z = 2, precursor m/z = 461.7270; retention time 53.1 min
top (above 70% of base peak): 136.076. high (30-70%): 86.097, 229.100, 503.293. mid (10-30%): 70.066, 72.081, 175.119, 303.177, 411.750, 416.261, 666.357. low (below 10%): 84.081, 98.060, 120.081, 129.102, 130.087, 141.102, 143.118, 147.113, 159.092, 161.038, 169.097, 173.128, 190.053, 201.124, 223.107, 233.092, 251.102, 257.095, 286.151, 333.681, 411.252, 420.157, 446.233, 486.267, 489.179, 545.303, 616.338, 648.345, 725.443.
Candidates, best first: {"C[Pyro-carbamidomethyl]IYSLQR": 0.75, "none of these": 0.25}
Neutral mass: 921.439 Da
Annotated peaks: 175.119 is y1 | 303.177 is y2 | 416.261 is y3 | 503.293 is y4 | 666.357 is y5 | 333.681 is y5²⁺ | 257.095 is b2 | 420.157 is b3 | 286.151 is y2-NH3 | 486.267 is y4-NH3 | 648.345 is y5-H2O | 489.179 is b4-H2O | 229.100 is a2 | 173.128 is internal SL-CO | 201.124 is internal SL | 223.107 is internal YS-CO | 233.092 is internal YS-H2O | 251.102 is internal YS | 86.097 is imm L/I | 136.076 is imm Y

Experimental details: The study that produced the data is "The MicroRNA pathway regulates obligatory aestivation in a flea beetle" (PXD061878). Biological source: Psylliodes chrysocephalus. The sample: material: whole body, adult females (pool of 4). Digestion: trypsin. Measured on Q Exactive (HCD).